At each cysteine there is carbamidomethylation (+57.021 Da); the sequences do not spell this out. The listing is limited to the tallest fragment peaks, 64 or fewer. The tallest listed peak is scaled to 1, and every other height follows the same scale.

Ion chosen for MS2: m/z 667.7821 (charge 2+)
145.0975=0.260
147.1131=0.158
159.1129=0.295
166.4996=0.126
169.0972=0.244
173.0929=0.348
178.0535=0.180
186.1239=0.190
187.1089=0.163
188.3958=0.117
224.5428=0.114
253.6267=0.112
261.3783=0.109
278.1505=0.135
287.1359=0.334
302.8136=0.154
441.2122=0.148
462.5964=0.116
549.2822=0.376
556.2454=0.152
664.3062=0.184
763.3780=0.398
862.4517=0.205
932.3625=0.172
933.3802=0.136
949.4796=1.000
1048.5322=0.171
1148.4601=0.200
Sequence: VSSENFDDYMK
How sure: 99%
PTMs: none | Elemental formula: C57H83N13O22S | Precursor mass error: +0.0 ppm | Bonds covered: 6 of 10 | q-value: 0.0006 | Peptide ends: one end was not made by the enzyme
Labelled peaks: 147.1131 y1, 278.1505 y2, 441.2122 y3, 556.2454 y4, 1148.4601 y9, 187.1089 b2, 664.3062 b6, 169.0972 b2-H2O, 159.1129 a2

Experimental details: Source organism: Homo sapiens. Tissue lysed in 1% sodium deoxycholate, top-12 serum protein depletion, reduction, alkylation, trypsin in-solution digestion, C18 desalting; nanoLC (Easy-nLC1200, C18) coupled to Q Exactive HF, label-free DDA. The sample: material: subcutaneous abdominal adipose tissue; clinical group: morbid obesity; time: baseline (at surgery). The proteins had been digested by trypsin. Spectra from Q Exactive HF, fragmentation method HCD.